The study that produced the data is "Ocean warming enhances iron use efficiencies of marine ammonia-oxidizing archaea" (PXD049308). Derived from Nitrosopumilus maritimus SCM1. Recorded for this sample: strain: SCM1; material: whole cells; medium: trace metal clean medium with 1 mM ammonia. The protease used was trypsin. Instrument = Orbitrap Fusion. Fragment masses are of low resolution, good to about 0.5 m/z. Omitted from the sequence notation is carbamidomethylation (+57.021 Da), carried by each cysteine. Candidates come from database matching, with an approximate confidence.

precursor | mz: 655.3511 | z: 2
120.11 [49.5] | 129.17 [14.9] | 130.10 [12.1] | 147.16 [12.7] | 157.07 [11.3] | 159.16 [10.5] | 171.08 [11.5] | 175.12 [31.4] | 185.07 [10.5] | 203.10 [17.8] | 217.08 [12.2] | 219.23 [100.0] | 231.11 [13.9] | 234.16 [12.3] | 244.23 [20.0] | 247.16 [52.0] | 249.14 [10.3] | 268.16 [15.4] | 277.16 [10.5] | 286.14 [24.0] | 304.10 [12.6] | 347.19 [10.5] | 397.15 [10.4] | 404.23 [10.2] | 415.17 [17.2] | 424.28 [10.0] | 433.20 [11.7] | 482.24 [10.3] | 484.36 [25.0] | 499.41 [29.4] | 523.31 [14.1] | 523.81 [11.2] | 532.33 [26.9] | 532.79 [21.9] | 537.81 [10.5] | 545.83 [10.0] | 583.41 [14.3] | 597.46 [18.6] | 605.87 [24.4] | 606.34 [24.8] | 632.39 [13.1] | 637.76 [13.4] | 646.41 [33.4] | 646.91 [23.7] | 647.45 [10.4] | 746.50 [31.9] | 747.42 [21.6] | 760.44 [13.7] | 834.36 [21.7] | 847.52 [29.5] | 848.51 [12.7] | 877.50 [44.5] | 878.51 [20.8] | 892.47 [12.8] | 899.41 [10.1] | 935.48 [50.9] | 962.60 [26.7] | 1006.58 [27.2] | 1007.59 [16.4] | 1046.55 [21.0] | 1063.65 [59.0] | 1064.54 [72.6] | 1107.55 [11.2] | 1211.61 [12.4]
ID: VFTDSNFPVKR, probability 99%
Modified residues: none | Calculated mass: 1308.6826 Da | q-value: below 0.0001 | Protein's organism: Nitrosopumilus maritimus | Precursor neutral mass: 1308.688 Da | Residues whose order the peaks leave open: N6-F7, P8-K10
Assignments: 219.23 = a2; 1063.65 = y9; 247.16 = b2; 120.11 = immonium F; 175.12 = y1; 847.52 = y7; 499.41 = y4; 532.33 = y9(2+) or b5-H2O; 962.60 = y8; 605.87 = y10(2+); 1046.55 = y9-NH3; 760.44 = y6; 848.51 = y7 13C; 157.07 = y1-H2O; 424.28 = y7(2+)